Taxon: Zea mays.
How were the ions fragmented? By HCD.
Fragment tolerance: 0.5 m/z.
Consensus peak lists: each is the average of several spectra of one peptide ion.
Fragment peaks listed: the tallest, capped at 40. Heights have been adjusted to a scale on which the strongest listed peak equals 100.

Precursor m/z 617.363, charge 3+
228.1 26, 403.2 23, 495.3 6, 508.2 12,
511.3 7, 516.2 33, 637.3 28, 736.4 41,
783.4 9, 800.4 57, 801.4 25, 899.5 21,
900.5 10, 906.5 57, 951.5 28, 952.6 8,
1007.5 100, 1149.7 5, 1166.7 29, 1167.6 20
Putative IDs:
1. LLVDKDPGLVGNLLVER (very likely, 90%)
Mods: none
Explained intensity: 49%
Bond coverage: 5 of 16
Order not shown by the fragments: L1-D6, P7-L9, G11-L13, V15-R17
Explained peaks:
m/z 403.2: y3
m/z 516.2: y4
m/z 800.4: y7
m/z 899.5: y8
m/z 1166.7: y11
m/z 951.5: b9
m/z 783.4: y7-NH3
m/z 1149.7: y11-NH3
m/z 801.4: y7+i
m/z 900.5: y8+i
m/z 952.6: b9+i
m/z 1167.6: y11+i